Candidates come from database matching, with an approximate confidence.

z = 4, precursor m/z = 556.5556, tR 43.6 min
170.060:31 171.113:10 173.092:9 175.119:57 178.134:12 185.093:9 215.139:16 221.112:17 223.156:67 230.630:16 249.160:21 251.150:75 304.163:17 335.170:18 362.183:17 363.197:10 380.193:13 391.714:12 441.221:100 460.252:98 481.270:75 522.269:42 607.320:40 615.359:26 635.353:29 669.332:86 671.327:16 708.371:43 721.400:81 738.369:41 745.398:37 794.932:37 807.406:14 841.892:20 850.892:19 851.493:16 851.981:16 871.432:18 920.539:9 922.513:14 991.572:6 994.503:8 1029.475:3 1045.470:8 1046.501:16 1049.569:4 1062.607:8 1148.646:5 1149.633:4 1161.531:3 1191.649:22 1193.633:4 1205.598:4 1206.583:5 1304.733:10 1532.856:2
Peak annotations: 175.119 y_1+ +R | 304.163 y_2+ +E | 441.221 y_3+ +H | 221.112 y_3++ | 669.332 y_5+ +LD | 335.170 y_5++ | 391.714 y_6++ +I | 994.503 y_8+ +PD | 1205.598 y_10+ +PN | 745.398 y_12++ +KR | 794.932 y_13++ +V | 922.513 y_16++ +AAL | 251.150 b_2+ +HL | 380.193 b_3+ +E | 522.269 b_5+ +AA | 635.353 b_6+ +L | 615.359 b_11++ | 721.400 b_13++ +PD | 481.270 b_13+++ | 362.183 b_3-H2O+ | 223.156 a_2+
Call: HLEAALVKRPNPDILDHER (confidence 0.99)
Molecular formula: C97H159N31O29; Calculated mass: 2222.1920 Da; Error: +0.6 ppm; Intensity explained: 59%; Backbone bonds with an ion: 12 of 18; Organism: Mus musculus; Observed mass: 2222.193 Da; Order not shown by the fragments: H1-L2, K8-R9, P10-N11, P12-D13, L15-D16
Probably mixed in: YPSHSVQYTFPSTR/3 at m/z 557.27, with 363.197 y_3+ | 460.252 y_4+ | 607.320 y_5+ | 708.371 y_6+ | 871.432 y_7+

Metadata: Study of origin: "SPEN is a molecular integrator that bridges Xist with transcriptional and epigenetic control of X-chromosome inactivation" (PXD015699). Species of origin: Mus musculus. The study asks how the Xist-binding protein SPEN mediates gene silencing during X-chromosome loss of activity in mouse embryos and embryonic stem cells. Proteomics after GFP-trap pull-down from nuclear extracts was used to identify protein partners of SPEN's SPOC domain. Sample details: material: nuclear extract; extract: GFP-trap immunoprecipitate. enzyme=trypsin. Mass spectrometer Q Exactive HF-X, fragmentation HCD.